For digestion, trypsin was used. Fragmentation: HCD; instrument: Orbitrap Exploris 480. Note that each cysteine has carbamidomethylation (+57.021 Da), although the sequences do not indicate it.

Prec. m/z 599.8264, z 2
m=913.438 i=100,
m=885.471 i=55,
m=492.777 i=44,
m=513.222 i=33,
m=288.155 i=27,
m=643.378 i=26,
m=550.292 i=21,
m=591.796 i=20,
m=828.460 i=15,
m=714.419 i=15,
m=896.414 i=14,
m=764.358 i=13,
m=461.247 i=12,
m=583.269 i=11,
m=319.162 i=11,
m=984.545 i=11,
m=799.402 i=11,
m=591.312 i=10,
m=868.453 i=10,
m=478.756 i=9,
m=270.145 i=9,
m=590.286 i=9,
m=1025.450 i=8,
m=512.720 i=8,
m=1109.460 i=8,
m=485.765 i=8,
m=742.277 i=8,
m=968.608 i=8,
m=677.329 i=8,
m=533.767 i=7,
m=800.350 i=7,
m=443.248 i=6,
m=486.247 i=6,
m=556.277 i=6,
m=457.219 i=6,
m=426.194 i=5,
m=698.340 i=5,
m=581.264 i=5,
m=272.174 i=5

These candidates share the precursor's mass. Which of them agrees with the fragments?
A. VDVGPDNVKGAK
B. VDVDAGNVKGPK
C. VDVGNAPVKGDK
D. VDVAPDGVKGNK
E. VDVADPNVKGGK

C - VDVGNAPVKGDK.

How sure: very strong, 99%
Marked peaks: 319.162 is y(3); 643.378 is y(6); 714.419 is y(7); 828.460 is y(8); 885.471 is y(9); 443.248 is y(9)++; 984.545 is y(10); 492.777 is y(10)++; 550.292 is y(11)++; 556.277 is b(6); 868.453 is y(9)-NH3; 591.312 is prec-NH3++